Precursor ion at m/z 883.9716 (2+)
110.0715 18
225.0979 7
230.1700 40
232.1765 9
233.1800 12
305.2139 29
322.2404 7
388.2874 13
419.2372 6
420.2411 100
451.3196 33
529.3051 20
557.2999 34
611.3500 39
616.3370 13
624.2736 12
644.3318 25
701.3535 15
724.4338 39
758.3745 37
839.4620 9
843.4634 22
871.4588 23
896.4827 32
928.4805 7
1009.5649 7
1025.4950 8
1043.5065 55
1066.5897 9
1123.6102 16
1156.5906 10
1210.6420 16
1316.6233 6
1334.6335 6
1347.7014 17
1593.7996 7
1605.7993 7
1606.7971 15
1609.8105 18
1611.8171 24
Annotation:
- 451.32: y(1)
- 611.35: y(2)
- 724.43: y(3)
- 839.46: y(4)
- 896.48: y(5)
- 1009.56: y(6)
- 1066.59: y(7)
- 1123.61: y(8)
- 1210.64: y(9)
- 1347.70: y(10)
- 420.24: b(1)
- 557.30: b(2)
- 644.33: b(3)
- 701.35: b(4)
- 758.37: b(5)
- 871.46: b(6)
- 928.48: b(7)
- 1043.51: b(8)
- 1156.59: b(9)
- 1316.62: b(10)
- 1025.50: b(8)-H2O
- 529.31: a(2)
- 616.34: a(3)
- 843.46: a(6)
- 225.10: internal-HS
- 110.07: H immonium
- 305.21: intact tag
Peptide: [TMTpro]-DHSGGIGDIC[Carbamidomethyl]K[TMTpro] [0.99]
Organism: Homo sapiens; Precursor neutral mass: 1765.929 Da

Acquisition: Origin (species): Homo sapiens. Sample conditions: strain: PC3; fraction: 7. Enzyme: trypsin. Fragment spectra were generated by HCD and measured on Q Exactive.